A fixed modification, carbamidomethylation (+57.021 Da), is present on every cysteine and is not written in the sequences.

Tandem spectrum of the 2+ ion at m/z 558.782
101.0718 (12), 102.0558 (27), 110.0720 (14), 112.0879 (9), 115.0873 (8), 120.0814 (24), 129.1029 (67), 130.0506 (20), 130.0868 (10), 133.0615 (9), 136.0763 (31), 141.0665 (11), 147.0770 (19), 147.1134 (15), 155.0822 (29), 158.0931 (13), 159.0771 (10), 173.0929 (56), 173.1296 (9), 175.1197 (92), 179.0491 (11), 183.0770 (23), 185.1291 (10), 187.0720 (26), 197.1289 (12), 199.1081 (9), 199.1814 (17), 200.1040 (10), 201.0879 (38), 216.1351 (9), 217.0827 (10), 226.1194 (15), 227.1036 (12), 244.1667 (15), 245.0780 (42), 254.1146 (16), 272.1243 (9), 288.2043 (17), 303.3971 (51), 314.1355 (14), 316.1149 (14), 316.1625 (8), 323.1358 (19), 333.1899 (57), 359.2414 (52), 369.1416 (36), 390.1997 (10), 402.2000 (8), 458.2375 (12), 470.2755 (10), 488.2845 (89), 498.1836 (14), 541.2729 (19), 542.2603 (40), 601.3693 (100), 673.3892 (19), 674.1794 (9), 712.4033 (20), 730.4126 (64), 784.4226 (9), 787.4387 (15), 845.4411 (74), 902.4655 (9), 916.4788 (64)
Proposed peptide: EAADELEALR - 99%
Mods: none
Calculated monoisotopic mass: 1115.5459 Da
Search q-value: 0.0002
Precursor neutral mass: 1115.549 Da
Residues whose order the peaks leave open: E1-A2
Identified fragments:
101.0718 12 n/a
102.0558 27 a1
110.0720 14 n/a
112.0879 9 R-17 immonium
115.0873 8 n/a
120.0814 24 n/a
129.1029 67 n/a
130.0506 20 n/a
130.0868 10 n/a
133.0615 9 n/a
136.0763 31 n/a
141.0665 11 n/a
147.0770 19 n/a
147.1134 15 n/a
155.0822 29 n/a
158.0931 13 y1-17
159.0771 10 internal-AD-28
173.0929 56 a2
173.1296 9 n/a
175.1197 92 y1
179.0491 11 n/a
183.0770 23 b2-18
185.1291 10 internal-AL
187.0720 26 internal-AD
197.1289 12 n/a
199.1081 9 n/a
199.1814 17 n/a
200.1040 10 n/a
201.0879 38 b2
216.1351 9 n/a
217.0827 10 internal-DE-28
226.1194 15 n/a
227.1036 12 n/a
244.1667 15 n/a
245.0780 42 internal-DE
254.1146 16 b3-18
272.1243 9 b3
288.2043 17 y2
303.3971 51 n/a
314.1355 14 n/a
316.1149 14 internal-ADE
316.1625 8 n/a
323.1358 19 n/a
333.1899 57 n/a
359.2414 52 y3
369.1416 36 b4-18
390.1997 10 n/a
402.2000 8 n/a
458.2375 12 n/a
470.2755 10 y4-18
488.2845 89 y4
498.1836 14 b5-18
541.2729 19 n/a
542.2603 40 n/a
601.3693 100 y5
673.3892 19 n/a
674.1794 9 n/a
712.4033 20 y6-18
730.4126 64 y6
784.4226 9 n/a
787.4387 15 n/a
845.4411 74 y7
902.4655 9 n/a
916.4788 64 y8

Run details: The sample was sourced from Drosophila melanogaster. Proteins were cut into peptides with trypsin. The method of fragmentation was HCD.